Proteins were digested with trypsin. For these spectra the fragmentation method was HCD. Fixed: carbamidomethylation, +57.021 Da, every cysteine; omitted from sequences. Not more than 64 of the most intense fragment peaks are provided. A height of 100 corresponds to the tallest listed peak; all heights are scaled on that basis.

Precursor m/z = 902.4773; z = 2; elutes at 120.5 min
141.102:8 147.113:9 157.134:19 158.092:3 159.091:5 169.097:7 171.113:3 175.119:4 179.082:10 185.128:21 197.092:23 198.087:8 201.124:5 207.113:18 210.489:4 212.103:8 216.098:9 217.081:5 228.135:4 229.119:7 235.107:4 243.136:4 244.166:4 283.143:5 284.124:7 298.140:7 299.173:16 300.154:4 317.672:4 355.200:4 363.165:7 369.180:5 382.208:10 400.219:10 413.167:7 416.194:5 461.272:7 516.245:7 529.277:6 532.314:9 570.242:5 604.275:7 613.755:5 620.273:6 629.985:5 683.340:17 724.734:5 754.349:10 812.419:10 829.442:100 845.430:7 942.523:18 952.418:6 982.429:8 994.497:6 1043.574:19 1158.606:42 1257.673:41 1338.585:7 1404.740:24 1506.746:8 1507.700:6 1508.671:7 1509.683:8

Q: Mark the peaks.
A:
m/z 147.11: y1
m/z 461.27: y4
m/z 532.31: y5
m/z 829.44: y8
m/z 942.52: y9
m/z 1043.57: y10
m/z 1158.61: y11
m/z 1257.67: y12
m/z 1404.74: y13
m/z 185.13: b2
m/z 299.17: b3
m/z 400.22: b4
m/z 812.42: y8-NH3
m/z 382.21: b4-H2O
m/z 529.28: b5-H2O
m/z 157.13: a2
m/z 141.10: int PA-CO
m/z 169.10: int PA
m/z 198.09: int NT-H2O
m/z 216.10: int NT
m/z 217.08: int DT
m/z 228.14: int IN
m/z 298.14: int PAE
m/z 363.17: int NTF
m/z 369.18: int PAEA

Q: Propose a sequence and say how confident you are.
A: AINTFVDTLPAEASNLK (prob. 0.99)

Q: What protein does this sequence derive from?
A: Uncharacterized protein (Bd3026, Q6MIW9, Bdellovibrio bacteriovorus), residues 865 to 881.

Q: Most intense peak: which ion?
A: m/z 829.442 corresponds to y8, i.e. the last 8 residues (PAEASNLK), charge 1+.